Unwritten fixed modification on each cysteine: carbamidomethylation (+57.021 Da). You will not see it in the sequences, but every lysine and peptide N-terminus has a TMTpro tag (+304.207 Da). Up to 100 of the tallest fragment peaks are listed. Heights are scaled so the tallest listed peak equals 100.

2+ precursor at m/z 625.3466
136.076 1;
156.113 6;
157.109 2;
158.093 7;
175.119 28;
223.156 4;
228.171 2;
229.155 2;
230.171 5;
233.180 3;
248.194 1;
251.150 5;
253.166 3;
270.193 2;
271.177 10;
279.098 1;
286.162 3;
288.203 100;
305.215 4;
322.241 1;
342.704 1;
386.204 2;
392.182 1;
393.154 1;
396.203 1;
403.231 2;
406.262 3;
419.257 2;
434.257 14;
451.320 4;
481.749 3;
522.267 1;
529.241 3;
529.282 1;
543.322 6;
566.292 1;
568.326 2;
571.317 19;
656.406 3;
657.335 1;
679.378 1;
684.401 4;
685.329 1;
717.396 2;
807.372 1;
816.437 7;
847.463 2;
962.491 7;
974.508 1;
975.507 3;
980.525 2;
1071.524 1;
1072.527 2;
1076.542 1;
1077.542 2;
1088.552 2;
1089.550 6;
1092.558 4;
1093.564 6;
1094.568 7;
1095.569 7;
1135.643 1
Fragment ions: 175.119 y1, 288.203 y2, 403.231 y3, 566.292 y4, 679.378 y5, 816.437 y6, 434.257 b1, 571.317 b2, 684.401 b3, 847.463 b4, 962.491 b5, 481.749 b5^2+, 157.109 y1-H2O, 158.093 y1-NH3, 270.193 y2-H2O, 271.177 y2-NH3, 386.204 y3-NH3, 529.282 b6-H2O^2+, 406.262 a1, 543.322 a2, 656.406 a3, 223.156 HI-CO internal, 251.150 HI internal, 279.098 YD internal, 392.182 IYD internal, 529.241 HIYD internal, 136.076 Y immonium, 305.215 tag ion
Top hit: EHIYDLR
Match confidence: 99%
PTMs: only the fixed ones | Molecular formula: C50[13C]7H89N13[15N]2O16 | Monoisotopic mass: 1248.6787 Da | Share of listed intensity explained: 73% | Backbone bonds with an ion: 6 of 6 | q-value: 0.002 | Stretches of unproven order: none

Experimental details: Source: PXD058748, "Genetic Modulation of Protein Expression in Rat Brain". The biological material was derived from Rattus norvegicus. Sample conditions: material: whole brain. The enzyme used for digestion was trypsin. MS2 spectra: HCD, acquired on Orbitrap Fusion.